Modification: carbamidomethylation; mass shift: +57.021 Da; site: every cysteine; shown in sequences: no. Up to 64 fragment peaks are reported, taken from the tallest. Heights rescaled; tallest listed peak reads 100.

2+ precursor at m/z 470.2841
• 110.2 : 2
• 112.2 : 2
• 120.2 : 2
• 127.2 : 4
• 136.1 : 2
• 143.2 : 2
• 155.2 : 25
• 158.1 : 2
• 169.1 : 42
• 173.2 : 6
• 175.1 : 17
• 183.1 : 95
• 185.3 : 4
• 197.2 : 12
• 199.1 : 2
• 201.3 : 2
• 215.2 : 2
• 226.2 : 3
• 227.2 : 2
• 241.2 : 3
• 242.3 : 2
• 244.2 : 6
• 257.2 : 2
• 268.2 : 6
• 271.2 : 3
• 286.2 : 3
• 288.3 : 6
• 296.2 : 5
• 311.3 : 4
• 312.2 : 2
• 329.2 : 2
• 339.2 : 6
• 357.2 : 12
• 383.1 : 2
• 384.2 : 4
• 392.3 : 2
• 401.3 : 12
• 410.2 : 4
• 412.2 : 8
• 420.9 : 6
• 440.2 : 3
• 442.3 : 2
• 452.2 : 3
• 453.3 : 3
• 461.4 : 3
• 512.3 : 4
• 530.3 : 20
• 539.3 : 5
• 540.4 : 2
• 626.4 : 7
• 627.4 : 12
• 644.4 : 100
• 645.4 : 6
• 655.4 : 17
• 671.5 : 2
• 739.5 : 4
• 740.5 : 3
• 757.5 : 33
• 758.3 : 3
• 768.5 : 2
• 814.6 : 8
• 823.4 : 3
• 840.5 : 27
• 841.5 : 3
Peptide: (+26.02)-VGINELLR
ID confidence: likely, 70%
Measured neutral mass: 938.554 Da
Fragment ions: 175.1: y1 +R, 288.3: y2 +L, 401.3: y3 +L, 530.3: y4 +E, 644.4: y5 +N, 757.5: y6 +I, 814.6: y7 +G, 183.1: b2 +(+26.02)-VG, 296.2: b3 +I, 410.2: b4 +N, 539.3: b5 +E, 271.2: y2-NH3, 384.2: y3-NH3, 512.3: y4-H2O, 626.4: y5-H2O, 627.4: y5-NH3, 739.5: y6-H2O, 155.2: a2, 268.2: a3, 461.4: precursor-H2O²⁺, 540.4: b5 13C, 645.4: y5 13C

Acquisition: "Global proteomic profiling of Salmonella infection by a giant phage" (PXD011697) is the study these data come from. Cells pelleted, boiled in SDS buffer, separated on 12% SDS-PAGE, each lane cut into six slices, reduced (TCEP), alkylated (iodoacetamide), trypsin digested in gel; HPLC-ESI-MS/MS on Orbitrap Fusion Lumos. Conditions of this sample: organism: Salmonella enterica serovar Typhimurium; material: cells; medium: M9CA medium with glucose. The digesting enzyme was trypsin. Data were collected on Orbitrap Fusion Lumos. Low-resolution MS/MS; allow 0.5 m/z on fragment masses.